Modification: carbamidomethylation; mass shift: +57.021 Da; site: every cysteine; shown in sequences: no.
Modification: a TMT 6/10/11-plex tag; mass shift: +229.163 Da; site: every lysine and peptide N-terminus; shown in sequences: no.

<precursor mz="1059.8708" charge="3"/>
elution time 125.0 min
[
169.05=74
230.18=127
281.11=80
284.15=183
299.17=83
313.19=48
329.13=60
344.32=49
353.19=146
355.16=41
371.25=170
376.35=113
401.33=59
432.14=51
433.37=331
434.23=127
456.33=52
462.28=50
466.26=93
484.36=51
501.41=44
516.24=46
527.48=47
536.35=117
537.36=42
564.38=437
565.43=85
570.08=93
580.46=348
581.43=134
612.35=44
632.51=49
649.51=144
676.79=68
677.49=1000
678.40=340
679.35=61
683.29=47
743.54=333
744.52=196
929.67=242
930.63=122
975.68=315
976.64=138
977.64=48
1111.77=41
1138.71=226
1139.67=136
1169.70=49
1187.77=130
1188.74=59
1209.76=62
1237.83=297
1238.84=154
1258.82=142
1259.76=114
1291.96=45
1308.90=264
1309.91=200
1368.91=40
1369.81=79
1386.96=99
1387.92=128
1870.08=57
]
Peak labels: 344.32 [b1]; 376.35 [y1]; 401.33 [b2]; 433.37 [y2]; 434.23 [y2 isotope]; 536.35 [a3]; 564.38 [b3]; 565.43 [b3 isotope]; 570.08 [b8^2+]; 580.46 [y3]; 581.43 [y3 isotope]; 649.51 [a4]; 677.49 [b4]; 678.40 [b4 isotope]; 743.54 [y4]; 744.52 [y4 isotope]; 929.67 [y5]; 930.63 [y5 isotope]; 975.68 [b7]; 976.64 [b7 isotope]; 1138.71 [b8]; 1139.67 [b8 isotope]; 1169.70 [y7-18]; 1187.77 [y7]; 1188.74 [y7 isotope]; 1237.83 [b9]; 1238.84 [b9 isotope]; 1258.82 [y8]; 1259.76 [y8 isotope]; 1308.90 [b10]; 1309.91 [b10 isotope]; 1368.91 [y9-18]; 1369.81 [y9-17]; 1386.96 [y9]; 1387.92 [b11-18]; 1870.08 [y14]
Matches:
1. NGYIPSNYVAPADSIQAEEWYFGK [0.99]
Chemical formula: C142[13C]8H215N31[15N]2O43 | Calculated monoisotopic mass: 3176.5861 Da | Bonds covered: 16 of 23 | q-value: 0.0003 | Source protein: Tyrosine-protein kinase Yes (YES1, P07947) | Taxon: Homo sapiens | Neutral mass: 3176.591 Da

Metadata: Species of origin: Homo sapiens. enzyme=trypsin. The instrument in this experiment was Orbitrap Fusion; ions were fragmented by HCD. Expect fragment mass errors of up to 0.5 m/z.